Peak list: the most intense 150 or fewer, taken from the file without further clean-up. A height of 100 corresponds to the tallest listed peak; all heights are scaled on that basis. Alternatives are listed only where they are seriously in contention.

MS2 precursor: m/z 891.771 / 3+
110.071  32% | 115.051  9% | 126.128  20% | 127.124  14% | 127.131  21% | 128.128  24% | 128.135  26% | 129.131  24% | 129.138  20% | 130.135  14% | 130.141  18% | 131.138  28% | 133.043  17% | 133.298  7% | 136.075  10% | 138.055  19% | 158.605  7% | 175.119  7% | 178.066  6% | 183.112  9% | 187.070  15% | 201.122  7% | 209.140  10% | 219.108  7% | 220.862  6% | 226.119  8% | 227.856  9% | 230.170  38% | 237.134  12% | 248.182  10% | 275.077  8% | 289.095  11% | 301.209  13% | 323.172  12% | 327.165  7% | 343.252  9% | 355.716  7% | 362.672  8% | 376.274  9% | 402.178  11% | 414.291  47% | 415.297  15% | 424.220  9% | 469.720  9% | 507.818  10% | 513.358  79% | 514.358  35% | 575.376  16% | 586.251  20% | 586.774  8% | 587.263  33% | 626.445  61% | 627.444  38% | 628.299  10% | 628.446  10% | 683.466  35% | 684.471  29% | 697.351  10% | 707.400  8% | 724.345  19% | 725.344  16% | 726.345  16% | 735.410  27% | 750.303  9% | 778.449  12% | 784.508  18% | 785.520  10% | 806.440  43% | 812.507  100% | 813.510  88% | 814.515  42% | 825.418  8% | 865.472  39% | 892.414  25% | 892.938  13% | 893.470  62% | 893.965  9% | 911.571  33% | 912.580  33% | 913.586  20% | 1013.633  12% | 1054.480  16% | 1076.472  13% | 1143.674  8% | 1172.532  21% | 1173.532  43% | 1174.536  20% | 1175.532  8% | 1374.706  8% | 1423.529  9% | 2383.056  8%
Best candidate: [+229.1629]-ALVIGEVTSGGC[+57.0215]QPPQTYHVDDT - high, 90%
Theoretical neutral mass: 2672.2955 Da
Matched intensity: 61%
Cleavages seen: 9 of 22
From protein: Retinol-binding protein 3 (RBP3, P10745)
Specificity: one end was not made by the enzyme
Assigned peaks:
586.25 → y5
1172.53 → y10
586.77 → y10(2+)
301.21 → b1
414.29 → b2
513.36 → b3
626.45 → b4
683.47 → b5
812.51 → b6
911.57 → b7
750.30 → y13-H2O(2+)
323.17 → internal-QPP
327.17 → internal-PQT
402.18 → internal-TYH
424.22 → internal-PPQT
724.35 → internal-PPQTYH
110.07 → imm(H)
133.04 → imm(C(cam))
136.08 → imm(Y)
230.17 → cleaved tag
126.13 → reporter
127.12 → reporter
127.13 → reporter
128.13 → reporter
128.14 → reporter
129.13 → reporter
129.14 → reporter
130.14 → reporter
130.14 → reporter
131.14 → reporter
415.30 → b2 13C
514.36 → b3 13C
627.44 → b4 13C
628.45 → b4 13C2
684.47 → b5 13C
725.34 → internal-PPQTYH 13C
813.51 → b6 13C
814.52 → b6 13C2
912.58 → b7 13C
913.59 → b7 13C2

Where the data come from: Sample source (organism): Homo sapiens. Experimental condition: material: vitreous humor. Digestion: trypsin. Instrument: Orbitrap Exploris 480; fragmentation: HCD.